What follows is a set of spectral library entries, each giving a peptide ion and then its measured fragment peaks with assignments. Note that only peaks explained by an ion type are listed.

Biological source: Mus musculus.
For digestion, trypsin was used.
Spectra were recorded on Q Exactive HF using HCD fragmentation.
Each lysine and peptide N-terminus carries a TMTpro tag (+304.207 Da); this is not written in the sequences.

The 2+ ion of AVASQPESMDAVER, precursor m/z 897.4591
175.120: 426 y1
305.215: 108 cleaved tag
314.136: 78 int PES
348.259: 116 a1
376.253: 503 b1
474.269: 1000 y4
475.322: 255 b2
546.360: 137 b3
560.205: 92 int PESMD
633.393: 84 b4
761.452: 356 b5
807.369: 100 y7
888.945: 74 parent-NH3++
1033.468: 307 y9
1248.561: 139 y11
1319.592: 417 y12
1320.650: 77 b10
1418.662: 146 y13
Conf.: 99%

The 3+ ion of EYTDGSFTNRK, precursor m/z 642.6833
120.082: 481 immonium F
136.076: 78 immonium Y
305.216: 753 cleaved tag
434.259: 723 b1
451.322: 485 y1
557.324: 1000 y7++
590.400: 79 y2-NH3
597.324: 273 b2
698.373: 222 b3
704.443: 182 y3-NH3
746.894: 189 y10++
805.488: 243 y4-NH3
813.401: 618 b4
870.422: 92 b5
939.442: 109 b6-H2O
957.453: 375 b6
1113.638: 496 y7
1329.711: 257 y9
1492.776: 102 y10
Conf.: 99%

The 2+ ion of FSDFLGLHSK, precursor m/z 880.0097
305.216: 405 cleaved tag
451.323: 234 y1
452.285: 192 b1
538.356: 597 y2
654.345: 1000 b3
675.415: 563 y3
773.417: 167 a4
801.415: 439 b4
845.520: 481 y5
914.499: 142 b5
971.516: 713 b6
1056.607: 205 a7
1084.605: 460 b7
1105.674: 224 y7
1220.703: 139 y8
1221.664: 197 b8
Conf.: 99%

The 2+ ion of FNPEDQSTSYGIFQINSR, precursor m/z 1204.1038
112.088: 50 immonium R-NH3
120.081: 92 immonium F
136.076: 39 immonium Y
158.093: 58 y1-NH3
175.119: 209 y1
227.103: 48 int PE
245.125: 63 y2-NH3
262.152: 102 y2
276.135: 168 int FQ
305.214: 50 cleaved tag
342.130: 108 int PED
359.168: 126 y3-NH3
376.195: 194 y3
389.219: 46 int IFQ
470.189: 78 int PEDQ
472.253: 35 y4-NH3
489.279: 162 y4
538.337: 273 a2
566.332: 1000 b2
600.311: 56 y5-NH3
617.338: 156 y5
663.385: 49 b3
747.378: 36 y6-NH3
764.405: 262 y6
792.428: 141 b4
877.492: 75 y7
907.455: 426 b5
934.513: 298 y8
1035.514: 111 b6
1097.576: 178 y9
1122.547: 61 b7
1184.609: 215 y10
1195.593: 71 parent-NH3++
1285.656: 137 y11
1292.615: 38 b9-H2O
1372.689: 198 y12
1482.739: 90 y13-H2O
1483.724: 199 y13-NH3
1500.748: 570 y13
1530.712: 41 b11
1598.755: 42 y14-NH3
1615.776: 174 y14
1744.817: 41 y15
1823.858: 36 y16-H2O
1824.855: 54 y16-NH3
1841.870: 271 y16
1938.891: 53 y17-NH3
1955.914: 78 y17
Conf.: 99%

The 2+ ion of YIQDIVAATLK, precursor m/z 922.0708
440.285: 365 a1
451.323: 378 y1
468.280: 501 b1
564.406: 233 y2
581.365: 143 b2
665.453: 100 y3
709.425: 257 b3
736.494: 105 y4
807.530: 286 y5
824.452: 1000 b4
906.598: 84 y6
937.537: 490 b5
1019.684: 139 y7
1036.604: 419 b6
1107.642: 279 b7
1178.677: 215 b8
Conf.: 99%